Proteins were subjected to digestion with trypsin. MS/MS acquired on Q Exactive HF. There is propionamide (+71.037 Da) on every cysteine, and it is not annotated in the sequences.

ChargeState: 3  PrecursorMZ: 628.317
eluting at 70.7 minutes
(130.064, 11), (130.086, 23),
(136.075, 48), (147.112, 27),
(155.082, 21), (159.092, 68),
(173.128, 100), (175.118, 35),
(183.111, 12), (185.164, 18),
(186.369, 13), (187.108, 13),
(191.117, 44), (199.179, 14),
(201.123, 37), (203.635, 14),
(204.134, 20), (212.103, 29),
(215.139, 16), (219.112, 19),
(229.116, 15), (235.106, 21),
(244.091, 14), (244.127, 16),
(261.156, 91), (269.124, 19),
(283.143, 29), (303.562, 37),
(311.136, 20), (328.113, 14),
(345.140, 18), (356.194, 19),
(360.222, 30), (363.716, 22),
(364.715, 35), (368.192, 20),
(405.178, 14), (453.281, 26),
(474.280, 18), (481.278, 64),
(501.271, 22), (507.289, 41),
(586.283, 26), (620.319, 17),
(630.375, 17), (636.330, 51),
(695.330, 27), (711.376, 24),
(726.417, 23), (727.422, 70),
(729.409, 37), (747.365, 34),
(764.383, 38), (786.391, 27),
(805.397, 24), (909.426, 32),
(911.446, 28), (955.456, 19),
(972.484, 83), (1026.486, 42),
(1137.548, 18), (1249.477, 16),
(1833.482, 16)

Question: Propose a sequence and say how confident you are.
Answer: LPNGVFTQDFQEFVNK, 0.99

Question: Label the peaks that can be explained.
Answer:
130.086,y(1)-NH3
147.112,y(1)
244.127,y(2)-NH3
261.156,y(2)
269.124,internal-PNG
345.140,internal-TQD
360.222,y(3)
368.192,internal-PNGV
405.178,internal-FQE
453.281,a(5)
481.278,b(5)
507.289,y(4)
636.330,y(5)
711.376,b(7)-H2O
747.365,y(6)-NH3
764.383,y(6)
911.446,y(7)
955.456,b(9)-NH3
972.484,b(9)
1026.486,y(8)

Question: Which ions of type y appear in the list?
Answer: y1, y2, y3, y4, y5, y6, y7 and y8.